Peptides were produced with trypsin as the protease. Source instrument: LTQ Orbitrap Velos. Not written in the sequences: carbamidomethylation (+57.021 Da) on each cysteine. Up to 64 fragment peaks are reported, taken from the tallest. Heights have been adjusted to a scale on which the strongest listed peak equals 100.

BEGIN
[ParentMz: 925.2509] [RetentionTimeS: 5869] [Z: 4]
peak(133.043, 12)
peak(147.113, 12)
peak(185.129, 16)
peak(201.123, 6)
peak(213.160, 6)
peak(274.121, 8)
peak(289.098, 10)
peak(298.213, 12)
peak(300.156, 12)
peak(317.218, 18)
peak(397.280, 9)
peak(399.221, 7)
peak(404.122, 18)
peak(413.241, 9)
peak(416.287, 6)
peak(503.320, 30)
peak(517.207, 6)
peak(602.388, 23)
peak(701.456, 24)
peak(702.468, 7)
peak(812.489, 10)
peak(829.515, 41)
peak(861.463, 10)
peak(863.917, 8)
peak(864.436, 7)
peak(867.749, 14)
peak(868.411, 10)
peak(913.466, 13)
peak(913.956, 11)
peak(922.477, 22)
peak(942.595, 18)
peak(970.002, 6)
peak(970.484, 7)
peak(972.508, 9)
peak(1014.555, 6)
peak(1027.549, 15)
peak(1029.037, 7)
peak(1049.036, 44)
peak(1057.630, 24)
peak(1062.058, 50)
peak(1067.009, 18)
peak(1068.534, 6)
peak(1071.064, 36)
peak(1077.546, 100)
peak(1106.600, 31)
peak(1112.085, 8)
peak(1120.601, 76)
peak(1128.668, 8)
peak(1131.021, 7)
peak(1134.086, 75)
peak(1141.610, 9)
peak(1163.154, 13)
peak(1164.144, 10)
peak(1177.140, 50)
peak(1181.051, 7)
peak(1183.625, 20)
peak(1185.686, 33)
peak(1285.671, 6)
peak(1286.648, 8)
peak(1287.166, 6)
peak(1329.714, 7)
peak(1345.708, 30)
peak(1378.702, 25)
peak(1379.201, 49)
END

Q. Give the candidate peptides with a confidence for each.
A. IALVITDGRSDTQRDTTPLSVLCGADIQVVSVGIK (near certain)

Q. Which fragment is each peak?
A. 147.113 [y1], 317.218 [y3], 416.287 [y4], 503.320 [y5], 602.388 [y6], 701.456 [y7], 829.515 [y8], 942.595 [y9], 1057.630 [y10], 1128.668 [y11], 1185.686 [y12], 1345.708 [y13], 972.508 [y27+++], 185.129 [b2], 298.213 [b3], 397.280 [b4], 922.477 [b17++], 1027.549 [b19++], 1071.064 [b20++], 1120.601 [b21++], 1177.140 [b22++], 1285.671 [b24++], 1378.702 [b26++], 812.489 [y8-NH3], 913.466 [b17-H2O++], 1062.058 [b20-H2O++], 1112.085 [b21-NH3++], 201.123 [int. LS], 213.160 [int. LV], 274.121 [int. LC], 289.098 [int. CGA], 300.156 [int. TTP], 399.221 [int. TPLS], 404.122 [int. CGAD], 413.241 [int. TTPL], 133.043 [imm. C(cam)], 1379.201 [b26++ isotope]

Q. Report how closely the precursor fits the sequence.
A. The error is +0.7 ppm relative to the theoretical m/z of 925.2503.

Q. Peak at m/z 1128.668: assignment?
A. The peak at m/z 1128.668 belongs to y11, i.e. the last 11 residues (ADIQVVSVGIK), charge 1+.